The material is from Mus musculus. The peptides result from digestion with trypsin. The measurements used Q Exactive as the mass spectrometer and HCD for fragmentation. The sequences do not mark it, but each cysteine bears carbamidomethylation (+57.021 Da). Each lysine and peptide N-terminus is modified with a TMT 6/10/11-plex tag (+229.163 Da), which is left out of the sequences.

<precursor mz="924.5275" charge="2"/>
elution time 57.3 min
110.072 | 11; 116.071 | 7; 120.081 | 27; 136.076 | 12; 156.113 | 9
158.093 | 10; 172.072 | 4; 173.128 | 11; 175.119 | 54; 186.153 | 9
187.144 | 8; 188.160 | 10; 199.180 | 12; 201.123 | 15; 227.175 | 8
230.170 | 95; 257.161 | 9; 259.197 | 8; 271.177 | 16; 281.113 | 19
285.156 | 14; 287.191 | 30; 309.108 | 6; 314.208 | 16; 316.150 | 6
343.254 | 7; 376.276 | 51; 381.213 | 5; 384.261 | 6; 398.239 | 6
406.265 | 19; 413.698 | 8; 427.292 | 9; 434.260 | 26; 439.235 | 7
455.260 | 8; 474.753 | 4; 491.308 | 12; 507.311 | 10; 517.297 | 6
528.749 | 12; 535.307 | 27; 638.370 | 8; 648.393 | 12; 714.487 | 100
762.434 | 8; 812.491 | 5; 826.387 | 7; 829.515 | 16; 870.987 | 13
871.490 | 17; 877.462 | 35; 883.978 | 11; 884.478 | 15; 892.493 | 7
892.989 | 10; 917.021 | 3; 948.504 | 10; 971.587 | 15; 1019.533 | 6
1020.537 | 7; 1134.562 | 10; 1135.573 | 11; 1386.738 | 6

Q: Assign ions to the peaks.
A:
* 175.12 = y1 +R
* 714.49 = y6
* 829.52 = y7 +N(+0.98)
* 971.59 = y9 +AA
* 287.19 = b1 +G
* 434.26 = b2 +F
* 535.31 = b3 +T
* 648.39 = b4 +L
* 762.43 = b5 +N
* 877.46 = b6 +D
* 948.50 = b7 +A
* 1019.53 = b8 +A
* 1134.56 = b9 +N(+0.98)
* 158.09 = y1-NH3
* 271.18 = y2-NH3
* 384.26 = y3-NH3
* 812.49 = y7-NH3
* 517.30 = b3-H2O
* 259.20 = a1
* 406.27 = a2
* 507.31 = a3
* 173.13 = internal SL-CO
* 199.18 = internal LL-CO
* 201.12 = internal SL
* 227.18 = internal LL
* 314.21 = internal SLL
* 316.15 = internal N(+0.98)SL
* 427.29 = internal SLLI
* 120.08 = imm F
* 230.17 = cleaved tag
* 1020.54 = b8 iso1
* 1135.57 = b9 iso1

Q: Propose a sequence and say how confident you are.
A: GFTLNDAAN(+0.98)SLLIIR
Assignment confidence: 99%

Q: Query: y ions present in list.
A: y1, y6, y7 and y9.

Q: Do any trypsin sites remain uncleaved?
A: Missed sites: 0.

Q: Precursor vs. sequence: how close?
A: That is an error of +2.6 ppm, since the calculated m/z is 924.5251.